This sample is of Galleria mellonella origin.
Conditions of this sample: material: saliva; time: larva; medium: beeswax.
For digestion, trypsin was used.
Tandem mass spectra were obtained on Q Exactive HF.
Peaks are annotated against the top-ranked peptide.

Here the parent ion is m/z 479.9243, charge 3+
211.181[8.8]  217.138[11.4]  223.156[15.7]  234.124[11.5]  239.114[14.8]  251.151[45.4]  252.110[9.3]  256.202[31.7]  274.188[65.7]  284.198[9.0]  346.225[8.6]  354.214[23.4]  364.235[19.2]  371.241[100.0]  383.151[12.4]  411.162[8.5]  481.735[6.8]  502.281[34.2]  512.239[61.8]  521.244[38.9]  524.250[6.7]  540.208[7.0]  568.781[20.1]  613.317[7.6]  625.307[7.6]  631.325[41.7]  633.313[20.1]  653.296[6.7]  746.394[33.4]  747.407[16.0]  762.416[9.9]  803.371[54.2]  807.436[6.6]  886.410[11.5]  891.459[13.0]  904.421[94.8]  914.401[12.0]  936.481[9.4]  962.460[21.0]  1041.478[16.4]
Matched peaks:
- 223.156: internal LH-CO
- 239.114: internal HT
- 251.151: internal LH
- 256.202: a2
- 274.188: y2
- 284.198: b2
- 354.214: y3-NH3
- 364.235: internal LLH
- 371.241: y3
- 411.162: internal HTGD
- 502.281: y4
- 512.239: y9-H2O 2+
- 521.244: y9 2+
- 568.781: y10-H2O 2+
- 613.317: y5-H2O
- 631.325: y5
- 803.371: y7
- 807.436: b7
- 886.410: y8-H2O
- 904.421: y8
- 936.481: b8
- 1041.478: y9
Potential peptides: {"[Carbamidomethyl]-ILLHTGDEMPVR": "70%"}